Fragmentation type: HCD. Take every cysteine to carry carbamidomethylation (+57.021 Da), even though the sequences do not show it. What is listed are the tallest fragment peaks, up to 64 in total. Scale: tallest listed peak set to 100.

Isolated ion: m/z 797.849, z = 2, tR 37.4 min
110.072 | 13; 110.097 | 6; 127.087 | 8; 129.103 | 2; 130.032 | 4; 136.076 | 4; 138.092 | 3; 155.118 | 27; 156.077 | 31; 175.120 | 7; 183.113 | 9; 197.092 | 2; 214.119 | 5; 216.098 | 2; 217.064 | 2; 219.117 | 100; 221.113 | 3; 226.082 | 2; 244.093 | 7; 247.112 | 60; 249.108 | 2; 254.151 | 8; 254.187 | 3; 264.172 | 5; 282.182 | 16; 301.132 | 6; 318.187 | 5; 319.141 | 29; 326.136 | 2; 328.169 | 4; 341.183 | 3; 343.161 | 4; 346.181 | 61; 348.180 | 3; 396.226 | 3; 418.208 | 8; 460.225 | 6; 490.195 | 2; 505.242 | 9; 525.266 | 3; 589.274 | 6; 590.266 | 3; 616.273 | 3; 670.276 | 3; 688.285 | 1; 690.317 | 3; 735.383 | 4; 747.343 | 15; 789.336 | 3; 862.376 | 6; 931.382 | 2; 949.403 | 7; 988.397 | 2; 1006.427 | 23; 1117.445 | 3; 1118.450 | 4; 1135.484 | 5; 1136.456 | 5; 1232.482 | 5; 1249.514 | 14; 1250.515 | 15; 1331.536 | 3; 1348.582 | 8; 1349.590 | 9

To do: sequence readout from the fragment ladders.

The neutral mass calculated from the precursor m/z 797.849 and charge 2+ is 1593.683 Da.

y ladder from the C-terminus, baseline water + proton = 19.018:
y1 156.077: +137.059 = H
y2 319.141: +163.064 = Y
y3 418.208: +99.067 = V
y4 505.242: +87.034 = S
y6 690.317: +185.075 = a gap that could be A + N, or G + Q
y7 747.343: +57.026 = G
y8 862.376: +115.033 = D
y9 949.403: +87.027 = S
y10 1006.427: +57.024 = G
y12 1249.514: +243.087 = a gap that could be D + Q, or E + N, or G + W
y13 1348.582: +99.068 = V
What is left from the last y ion to MH+: 246.11 = a gap that could be M(+15.99) + V

b ions read from the N-terminal end; the starting point is a proton (1.007):
b2 247.112: +246.105 = a gap that could be M(+15.99) + V
b3 346.181: +99.069 = V
b4 460.225: +114.044 = N

From b 460.225, y 1006.427 and the neutral mass: 129.05 = E

These singly charged ions give only part of the sequence: <246.105>VNEGSDG<185.075>SVYH.

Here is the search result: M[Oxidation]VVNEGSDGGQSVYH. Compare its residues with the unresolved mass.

M[Oxidation]V weighs 246.104, for the gap of 246.105.
GQ weighs 185.080, for the gap of 185.075.
Calculated mass 1593.673 Da; observed 1593.683 Da.

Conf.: 99%
Peak labels:
156.077,y_1
319.141,y_2
418.208,y_3
505.242,y_4
690.317,y_6
747.343,y_7
862.376,y_8
949.403,y_9
1006.427,y_10
1249.514,y_12
1348.582,y_13
247.112,b_2
346.181,b_3
460.225,b_4
301.132,y_2-H2O
616.273,y_5-NH3
1118.450,y_11-NH3
1232.482,y_12-NH3
183.113,b_2-CH4SO
282.182,b_3-CH4SO
328.169,b_3-H2O
396.226,b_4-CH4SO
525.266,b_5-CH4SO
219.117,a_2
318.187,a_3
789.336,precursor-NH3++
214.119,VN internal
216.098,QS internal
226.082,NE-H2O internal
244.093,NE internal
343.161,VNE internal
110.072,immonium H
136.076,immonium Y
1250.515,y_12 isotope
1349.590,y_13 isotope